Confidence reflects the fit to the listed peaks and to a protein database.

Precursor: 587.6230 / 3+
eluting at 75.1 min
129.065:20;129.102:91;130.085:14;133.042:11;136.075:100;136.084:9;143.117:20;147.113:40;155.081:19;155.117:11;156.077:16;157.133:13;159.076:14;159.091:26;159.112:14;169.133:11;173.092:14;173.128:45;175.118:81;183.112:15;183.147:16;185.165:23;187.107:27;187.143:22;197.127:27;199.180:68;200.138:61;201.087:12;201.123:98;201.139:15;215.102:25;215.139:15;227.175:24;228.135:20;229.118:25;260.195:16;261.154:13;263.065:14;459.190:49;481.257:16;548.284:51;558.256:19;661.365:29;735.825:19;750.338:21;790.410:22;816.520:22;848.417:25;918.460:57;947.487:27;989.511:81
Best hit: VDPVM[Oxidation]DVAGAELC[Carbamidomethyl]GALK 0.99
Formula: C74H125N19O26S2 | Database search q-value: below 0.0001 | Protein: Glycerol-3-phosphate dehydrogenase [NAD(+)] (PANT1444_LOCUS14174, A0A7S0EYM2) | Organism: Phaeocystis antarctica
Peaks accounted for:
129.102: y1-H2O
130.085: y1-NH3
133.042: imm. C(cam)
147.113: y1
187.107: a2
215.102: b2
228.135: VAG internal
260.195: y2
459.190: DPVM[Oxidation] internal
548.284: y5
558.256: b5
661.365: y6
790.410: y7
918.460: y9
989.511: y10

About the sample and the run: Origin (species): Phaeocystis antarctica. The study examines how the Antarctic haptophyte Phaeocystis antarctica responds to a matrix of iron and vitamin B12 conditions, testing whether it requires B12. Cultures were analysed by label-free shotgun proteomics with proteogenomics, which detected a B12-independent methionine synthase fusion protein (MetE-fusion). Digestion was done with trypsin. The data come from Q Exactive.